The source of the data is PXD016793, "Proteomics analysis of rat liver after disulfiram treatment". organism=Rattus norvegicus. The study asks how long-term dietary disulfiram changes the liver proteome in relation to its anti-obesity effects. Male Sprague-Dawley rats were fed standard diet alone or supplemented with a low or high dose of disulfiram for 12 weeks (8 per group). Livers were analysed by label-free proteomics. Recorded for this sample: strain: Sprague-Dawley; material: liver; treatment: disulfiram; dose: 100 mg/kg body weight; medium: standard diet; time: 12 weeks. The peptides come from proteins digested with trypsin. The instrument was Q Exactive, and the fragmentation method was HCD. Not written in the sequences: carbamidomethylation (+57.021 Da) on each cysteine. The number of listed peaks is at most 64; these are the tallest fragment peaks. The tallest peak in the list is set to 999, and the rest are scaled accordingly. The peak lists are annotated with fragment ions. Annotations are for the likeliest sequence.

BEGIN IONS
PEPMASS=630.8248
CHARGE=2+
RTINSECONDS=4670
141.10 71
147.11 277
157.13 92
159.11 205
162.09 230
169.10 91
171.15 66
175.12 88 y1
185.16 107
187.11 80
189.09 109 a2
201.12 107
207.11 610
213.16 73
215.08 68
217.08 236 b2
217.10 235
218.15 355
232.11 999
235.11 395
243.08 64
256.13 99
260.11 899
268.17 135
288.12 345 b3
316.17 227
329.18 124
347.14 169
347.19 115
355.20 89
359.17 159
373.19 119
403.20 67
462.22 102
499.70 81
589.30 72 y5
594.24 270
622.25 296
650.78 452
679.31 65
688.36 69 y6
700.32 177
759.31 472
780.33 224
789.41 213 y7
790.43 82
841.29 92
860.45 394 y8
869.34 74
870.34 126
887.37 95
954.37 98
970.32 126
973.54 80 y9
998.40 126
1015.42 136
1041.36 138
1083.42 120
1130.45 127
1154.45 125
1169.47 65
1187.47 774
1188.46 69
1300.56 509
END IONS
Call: SEAIATVDDAIR
Reliability: 90%
Mods: none
Theoretical neutral mass: 1259.6357 Da
Cleavages seen: 7 of 11
Order not shown by the fragments: S1-E2, D8-I11
Probable co-eluting peptide: FSVCVLGDQQHCDEAK (3+), giving y1 at 147.11, y2 at 218.15, b2 at 235.11, y3 at 347.19, y4 at 462.22, y5 at 622.25, y6 at 759.31, y7 at 887.37, y8 at 1015.42, y9 at 1130.45, y10 at 1187.47, y11 at 1300.56